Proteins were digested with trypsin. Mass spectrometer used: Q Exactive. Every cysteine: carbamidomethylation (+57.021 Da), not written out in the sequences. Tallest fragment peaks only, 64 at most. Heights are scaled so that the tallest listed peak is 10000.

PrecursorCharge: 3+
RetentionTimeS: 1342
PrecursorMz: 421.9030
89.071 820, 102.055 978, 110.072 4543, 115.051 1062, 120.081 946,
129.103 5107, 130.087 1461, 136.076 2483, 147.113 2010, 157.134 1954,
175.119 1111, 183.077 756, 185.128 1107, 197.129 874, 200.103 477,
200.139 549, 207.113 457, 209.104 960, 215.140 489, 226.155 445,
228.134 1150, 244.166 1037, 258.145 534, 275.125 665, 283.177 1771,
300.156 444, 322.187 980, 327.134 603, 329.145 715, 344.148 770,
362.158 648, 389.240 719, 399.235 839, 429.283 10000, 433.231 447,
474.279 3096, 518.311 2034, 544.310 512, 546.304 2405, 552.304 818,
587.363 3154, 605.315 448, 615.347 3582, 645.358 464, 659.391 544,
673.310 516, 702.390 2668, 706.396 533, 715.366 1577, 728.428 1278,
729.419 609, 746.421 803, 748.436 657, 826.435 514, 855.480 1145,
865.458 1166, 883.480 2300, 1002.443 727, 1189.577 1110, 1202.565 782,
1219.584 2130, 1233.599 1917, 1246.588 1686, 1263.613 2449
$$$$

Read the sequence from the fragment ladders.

Taking the precursor at m/z 421.9030 with its charge of 3+, we get a neutral mass of 1262.687 Da.

y ions in order from the C-terminus, measured from water plus a proton (19.018):
y1 147.113: +128.095 = K
y2 244.166: +97.053 = P
y ion 605.315: +361.149 = an open gap
From the last y ion to the intact peptide (MH+): 658.38 = an open gap

Start at 1.007 (a proton) and follow the b series from the N-terminus:
b ion 399.235: +398.228 = an open gap
b ion 546.304: +147.069 = F
b ion 659.391: +113.087 = L/I
b ion 746.421: +87.030 = S
b ion 883.480: +137.059 = H
Delta (MH+ - H2O - last b): 362.20 = an open gap

Joining the ladders at b 883.480 and y 244.166: 137.06 = H

Sequence with mass gaps: [398.228]FLSHHPK. Each L may be isoleucine.

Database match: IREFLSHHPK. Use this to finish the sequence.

The gap of 398.228 is IRE, calculated 398.228.
Calculated mass 1262.688 Da; observed 1262.687 Da.

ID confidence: 0.99
Labelled peaks: 129.10 y1-H2O, 110.07 Imm-H, 546.30 b4, 883.48 b7, 518.31 a4, 147.11 y1, 130.09 y1-NH3, 855.48 a7, 244.17 y2, 102.06 Imm-E, 120.08 Imm-F, 399.24 b3, 746.42 b6, 344.15 int(SHH-H2O), 362.16 int(SHH), 659.39 b5, 605.32 y5, 226.16 y2-H2O
Probably mixed in: AQEAYDIGNKR, charge 3, m/z 422.22; its peaks: 175.12 y1, 200.10 b2, 329.15 b3, 474.28 y4, 587.36 y5, 702.39 y6, 865.46 y7